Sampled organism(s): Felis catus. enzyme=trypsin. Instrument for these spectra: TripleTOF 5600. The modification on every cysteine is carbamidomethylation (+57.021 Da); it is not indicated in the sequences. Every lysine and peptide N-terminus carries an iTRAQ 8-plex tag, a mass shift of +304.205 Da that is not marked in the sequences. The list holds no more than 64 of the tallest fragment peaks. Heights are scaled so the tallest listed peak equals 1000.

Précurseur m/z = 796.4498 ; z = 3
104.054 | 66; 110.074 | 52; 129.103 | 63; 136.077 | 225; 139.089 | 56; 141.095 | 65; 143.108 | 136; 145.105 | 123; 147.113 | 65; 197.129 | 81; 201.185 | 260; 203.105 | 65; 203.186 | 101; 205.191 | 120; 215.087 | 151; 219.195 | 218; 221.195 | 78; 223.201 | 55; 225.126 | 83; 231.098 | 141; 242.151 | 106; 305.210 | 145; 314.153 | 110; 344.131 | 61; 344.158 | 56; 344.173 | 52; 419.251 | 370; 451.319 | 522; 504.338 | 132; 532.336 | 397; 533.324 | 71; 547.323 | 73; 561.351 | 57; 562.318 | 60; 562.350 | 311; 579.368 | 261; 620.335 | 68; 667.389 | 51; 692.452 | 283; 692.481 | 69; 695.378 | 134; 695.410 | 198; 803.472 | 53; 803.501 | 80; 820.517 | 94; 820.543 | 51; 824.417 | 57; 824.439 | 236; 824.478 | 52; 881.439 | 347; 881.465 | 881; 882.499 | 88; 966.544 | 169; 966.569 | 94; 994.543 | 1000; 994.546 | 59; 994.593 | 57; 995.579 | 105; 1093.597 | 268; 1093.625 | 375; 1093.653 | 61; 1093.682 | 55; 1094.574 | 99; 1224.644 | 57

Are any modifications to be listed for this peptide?
No reportable modification.

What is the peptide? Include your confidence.
NLYEGLVMTELQIQK
Confidence in the match: 0.99

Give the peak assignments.
104.054 [immonium M], 136.077 [immonium Y], 231.098 [internal-TE], 305.210 [cleaved tag], 419.251 [b1+], 451.319 [y1+], 504.338 [a2+], 532.336 [b2+], 562.350 [y2-NH3+], 579.368 [y2+], 692.452 [y3+], 695.410 [b3+], 803.501 [y4-NH3+], 820.517 [y4+], 824.439 [b4+], 881.465 [b5+], 966.544 [a6+], 994.546 [b6+], 1093.625 [b7+], 1224.644 [b8+]

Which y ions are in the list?
y1, y2, y3 and y4.